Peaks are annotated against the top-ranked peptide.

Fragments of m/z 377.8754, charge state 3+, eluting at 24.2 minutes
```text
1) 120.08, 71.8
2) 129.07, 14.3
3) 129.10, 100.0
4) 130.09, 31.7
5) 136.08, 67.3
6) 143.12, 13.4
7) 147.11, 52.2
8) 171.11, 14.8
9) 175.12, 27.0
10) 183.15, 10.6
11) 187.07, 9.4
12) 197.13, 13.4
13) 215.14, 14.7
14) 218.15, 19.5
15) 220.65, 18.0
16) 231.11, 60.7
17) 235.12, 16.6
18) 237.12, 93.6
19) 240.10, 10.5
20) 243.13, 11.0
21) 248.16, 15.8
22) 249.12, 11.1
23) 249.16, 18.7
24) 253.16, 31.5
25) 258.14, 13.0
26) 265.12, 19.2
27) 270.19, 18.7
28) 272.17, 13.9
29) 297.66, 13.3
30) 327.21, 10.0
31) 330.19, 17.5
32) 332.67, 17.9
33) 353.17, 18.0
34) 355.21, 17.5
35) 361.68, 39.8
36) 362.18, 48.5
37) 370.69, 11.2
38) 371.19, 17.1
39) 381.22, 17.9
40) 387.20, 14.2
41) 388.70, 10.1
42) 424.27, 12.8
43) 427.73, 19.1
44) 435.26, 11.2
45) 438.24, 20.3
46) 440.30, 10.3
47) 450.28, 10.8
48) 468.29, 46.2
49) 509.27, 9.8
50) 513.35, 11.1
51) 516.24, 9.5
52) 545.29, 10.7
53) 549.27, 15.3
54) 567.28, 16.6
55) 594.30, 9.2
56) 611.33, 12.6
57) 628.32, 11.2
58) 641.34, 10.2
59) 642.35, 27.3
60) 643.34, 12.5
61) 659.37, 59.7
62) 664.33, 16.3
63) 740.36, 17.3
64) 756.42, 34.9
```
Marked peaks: 147.11 -> y1; 438.24 -> y3; 567.28 -> y4; 664.33 -> y5; 332.67 -> y5++; 270.19 -> b2; 468.29 -> b4; 129.10 -> y1-H2O; 130.09 -> y1-NH3; 258.14 -> y2-NH3; 549.27 -> y4-H2O; 253.16 -> b2-NH3; 175.12 -> b3-H2O++; 450.28 -> b4-H2O; 440.30 -> a4; 355.21 -> internal RPT; 136.08 -> imm Y
Rank 1: IRPTPEYQK - secure, 99%
Mods: none; Precursor error: -3.6 ppm; Intensity explained: 35%; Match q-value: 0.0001; Precursor neutral mass: 1130.604 Da

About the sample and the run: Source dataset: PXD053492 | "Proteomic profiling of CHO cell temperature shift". Taxon: Cricetulus griseus. The digestion used trypsin. Acquisition: HCD on Orbitrap Eclipse.